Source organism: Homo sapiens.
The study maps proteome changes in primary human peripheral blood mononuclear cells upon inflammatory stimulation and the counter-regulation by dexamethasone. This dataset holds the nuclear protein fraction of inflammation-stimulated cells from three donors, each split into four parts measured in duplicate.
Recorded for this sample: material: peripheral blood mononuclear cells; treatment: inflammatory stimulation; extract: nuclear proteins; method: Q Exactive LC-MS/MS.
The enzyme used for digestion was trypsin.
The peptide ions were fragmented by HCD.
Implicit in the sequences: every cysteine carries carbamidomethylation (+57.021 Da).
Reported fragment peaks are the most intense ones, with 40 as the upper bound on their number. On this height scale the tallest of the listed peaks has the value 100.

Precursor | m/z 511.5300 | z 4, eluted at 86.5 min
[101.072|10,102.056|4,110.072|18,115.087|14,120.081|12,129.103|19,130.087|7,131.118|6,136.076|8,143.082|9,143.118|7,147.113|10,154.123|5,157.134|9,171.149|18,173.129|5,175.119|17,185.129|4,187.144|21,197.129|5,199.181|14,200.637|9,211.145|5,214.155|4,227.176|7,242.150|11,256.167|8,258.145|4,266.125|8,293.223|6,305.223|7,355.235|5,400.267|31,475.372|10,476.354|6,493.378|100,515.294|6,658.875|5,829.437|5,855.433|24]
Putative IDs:
- AALLQ(+0.98)LLAQHQPQDDPKR 0.35
- AALLQLLAQ(+0.98)HQPQDDPKR 0.30
- AALLQLLAQHQ(+0.98)PQDDPKR 0.25
From protein: Cyclin-dependent kinase 13 (CDK13, Q14004); Residues: 1300-1317; Taxon: Homo sapiens; Precursor neutral mass: 2042.091 Da
Assignments for the first candidate:
- y1, 175.12
- y3, 400.27
- y3++, 200.64
- y4, 515.29
- y7, 855.43
- b2, 143.08
- b3, 256.17
- a2, 115.09
- imm(Q), 101.07
- imm(H), 110.07